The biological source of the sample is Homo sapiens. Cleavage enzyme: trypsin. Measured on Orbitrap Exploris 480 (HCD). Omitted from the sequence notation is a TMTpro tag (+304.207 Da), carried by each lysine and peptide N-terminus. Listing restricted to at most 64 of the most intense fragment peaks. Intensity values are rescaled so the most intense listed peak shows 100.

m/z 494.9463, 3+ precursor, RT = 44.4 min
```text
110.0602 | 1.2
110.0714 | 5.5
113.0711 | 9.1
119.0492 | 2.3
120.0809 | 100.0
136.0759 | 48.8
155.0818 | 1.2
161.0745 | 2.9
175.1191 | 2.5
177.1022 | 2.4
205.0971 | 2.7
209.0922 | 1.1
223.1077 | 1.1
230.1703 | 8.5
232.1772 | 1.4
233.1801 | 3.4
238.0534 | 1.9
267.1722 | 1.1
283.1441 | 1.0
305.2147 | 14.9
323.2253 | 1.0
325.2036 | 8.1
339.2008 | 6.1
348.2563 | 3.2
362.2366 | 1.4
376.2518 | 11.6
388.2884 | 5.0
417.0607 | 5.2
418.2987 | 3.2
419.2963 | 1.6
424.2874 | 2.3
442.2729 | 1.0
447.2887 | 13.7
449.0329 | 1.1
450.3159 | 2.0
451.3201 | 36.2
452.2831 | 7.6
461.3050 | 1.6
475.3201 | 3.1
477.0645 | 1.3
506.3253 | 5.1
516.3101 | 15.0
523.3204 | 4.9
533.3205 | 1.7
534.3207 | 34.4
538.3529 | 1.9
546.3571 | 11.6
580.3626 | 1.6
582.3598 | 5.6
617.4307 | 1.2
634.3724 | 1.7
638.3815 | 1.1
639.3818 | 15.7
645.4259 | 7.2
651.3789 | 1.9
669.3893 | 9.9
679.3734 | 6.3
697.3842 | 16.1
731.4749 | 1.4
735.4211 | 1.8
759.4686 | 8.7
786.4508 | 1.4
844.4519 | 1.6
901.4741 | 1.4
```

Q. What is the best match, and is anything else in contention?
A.
1. AASYFGMK, 99%

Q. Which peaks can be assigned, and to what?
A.
  120.0809 imm(F)
  136.0759 imm(Y)
  451.3201 y1
  534.3207 b3
  697.3842 b4
  639.3818 y3
  516.3101 b3-H2O
  305.2147 intact tag
  447.2887 b2
  376.2518 b1
  669.3893 a4
  679.3734 b4-H2O
  582.3598 y2
  506.3253 a3
  348.2563 a1
  205.0971 int(FG)
  177.1022 int(FG-CO)
  844.4519 b5
  419.2963 a2
  901.4741 b6
  786.4508 y4